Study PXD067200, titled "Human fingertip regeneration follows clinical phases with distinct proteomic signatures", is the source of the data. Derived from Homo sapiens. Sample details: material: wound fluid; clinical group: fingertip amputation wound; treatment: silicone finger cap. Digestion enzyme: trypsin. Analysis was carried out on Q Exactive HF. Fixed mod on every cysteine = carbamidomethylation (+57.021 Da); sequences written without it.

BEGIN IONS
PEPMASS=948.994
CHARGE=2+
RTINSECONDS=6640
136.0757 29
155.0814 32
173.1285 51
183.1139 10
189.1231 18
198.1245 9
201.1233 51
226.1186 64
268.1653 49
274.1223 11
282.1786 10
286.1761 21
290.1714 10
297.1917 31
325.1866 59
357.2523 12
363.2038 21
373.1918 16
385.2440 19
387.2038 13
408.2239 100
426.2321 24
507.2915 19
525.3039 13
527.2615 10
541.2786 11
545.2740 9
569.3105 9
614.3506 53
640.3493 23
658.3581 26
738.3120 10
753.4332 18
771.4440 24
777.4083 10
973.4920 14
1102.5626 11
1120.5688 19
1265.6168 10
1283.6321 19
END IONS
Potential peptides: {"ATLVCLISDFYPGAVTVA": "very strong, 99%"}
Formula: C87H137N19O26S | Calculated mass: 1895.9703 Da | Intensity explained: 76% | Bond coverage: 10 of 17 | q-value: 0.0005 | Neutral mass: 1895.973 Da
Fragment matches: imm Y = 136.0757, b2-H2O = 155.0814, internal IS-CO = 173.1285, internal IS-H2O = 183.1139, y2 = 189.1231, internal IS = 201.1233, internal PGA = 226.1186, b3-H2O = 268.1653, internal CL = 274.1223, b3 = 286.1761, y3 = 290.1714, internal PGAV = 325.1866, internal LVC = 373.1918, b4 = 385.2440, internal CLI = 387.2038, internal PGAVT = 426.2321, internal PGAVTV = 525.3039, b5-H2O = 527.2615, b5 = 545.2740, y7 = 614.3506, b6-H2O = 640.3493, b6 = 658.3581, b7-H2O = 753.4332, b7 = 771.4440, y8 = 777.4083, b9 = 973.4920, b10-H2O = 1102.5626, b10 = 1120.5688, b11-H2O = 1265.6168, b11 = 1283.6321